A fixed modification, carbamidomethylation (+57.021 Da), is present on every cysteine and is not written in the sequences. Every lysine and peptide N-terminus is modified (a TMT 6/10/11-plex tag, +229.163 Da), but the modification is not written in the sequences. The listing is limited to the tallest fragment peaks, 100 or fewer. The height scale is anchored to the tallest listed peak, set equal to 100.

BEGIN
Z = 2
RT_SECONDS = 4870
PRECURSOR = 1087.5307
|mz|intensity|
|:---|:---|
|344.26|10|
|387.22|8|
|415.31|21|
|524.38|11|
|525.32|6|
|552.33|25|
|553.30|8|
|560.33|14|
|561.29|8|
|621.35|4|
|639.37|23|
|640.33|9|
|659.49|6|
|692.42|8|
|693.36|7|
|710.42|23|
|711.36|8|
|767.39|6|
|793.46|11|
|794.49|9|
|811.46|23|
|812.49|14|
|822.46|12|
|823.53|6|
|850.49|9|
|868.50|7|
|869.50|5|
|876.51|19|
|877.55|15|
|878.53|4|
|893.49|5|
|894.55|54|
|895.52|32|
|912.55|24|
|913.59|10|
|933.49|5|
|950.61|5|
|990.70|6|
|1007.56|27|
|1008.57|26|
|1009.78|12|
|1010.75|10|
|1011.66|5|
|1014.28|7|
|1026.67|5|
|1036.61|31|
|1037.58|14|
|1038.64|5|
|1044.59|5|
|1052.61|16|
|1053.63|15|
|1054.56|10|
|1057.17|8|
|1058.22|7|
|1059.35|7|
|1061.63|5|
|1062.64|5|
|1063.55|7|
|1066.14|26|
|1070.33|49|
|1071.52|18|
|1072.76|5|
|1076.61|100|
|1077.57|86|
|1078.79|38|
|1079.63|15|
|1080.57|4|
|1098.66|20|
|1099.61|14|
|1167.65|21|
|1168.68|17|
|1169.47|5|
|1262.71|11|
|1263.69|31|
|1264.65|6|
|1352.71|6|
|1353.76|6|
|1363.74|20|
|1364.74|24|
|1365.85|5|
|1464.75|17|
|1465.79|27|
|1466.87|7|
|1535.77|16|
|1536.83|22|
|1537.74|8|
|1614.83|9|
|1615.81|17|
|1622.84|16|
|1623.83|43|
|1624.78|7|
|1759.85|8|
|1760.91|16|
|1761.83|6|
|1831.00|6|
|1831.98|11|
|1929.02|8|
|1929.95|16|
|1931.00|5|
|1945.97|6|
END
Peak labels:
560.33 y6
659.49 y7 +V
822.46 y8 +Y
950.61 y9 +Q
1007.56 y10 +G
1076.61 y11 +S[Dehydrated]
1262.71 y12 +W
1363.74 y13 +T
1464.75 y14 +T
1535.77 y15 +A
1622.84 y16 +S
1759.85 y17 +H
1831.00 y18 +A
344.26 b1 +N
415.31 b2 +A
552.33 b3 +H
639.37 b4 +S
710.42 b5 +A
811.46 b6 +T
912.55 b7 +T
1098.66 b8 +W
1167.65 b9 +S[Dehydrated]
1352.71 b11 +GQ
1614.83 b13 +YV
1929.02 b17
933.49 y9-NH3
621.35 b4-H2O
692.42 b5-H2O
793.46 b6-H2O
894.55 b7-H2O
387.22 a2
524.38 a3
553.30 b3 iso1
640.33 b4 iso1
711.36 b5 iso1
812.49 b6 iso1
823.53 y8 iso1
895.52 b7-H2O iso1
913.59 b7 iso1
1077.57 y11 iso1
1099.61 b8 iso1
1168.68 b9 iso1
1353.76 b11 iso1
Leading candidate: NAHSATTWS[Dehydrated]GQYVGGAEAR
Estimated probability: 0.65
Competing matches: NAHSATT[Dehydrated]WSGQYVGGAEAR (0.25)
Protein's organism: Streptomyces avidinii

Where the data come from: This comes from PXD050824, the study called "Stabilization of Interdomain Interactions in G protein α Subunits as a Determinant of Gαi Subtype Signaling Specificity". Sample organism: Homo sapiens. Digestion was done with trypsin. The fragmentation method was CID, and the measurements were made on Orbitrap Fusion. Fragment masses are of low resolution, good to about 0.5 m/z.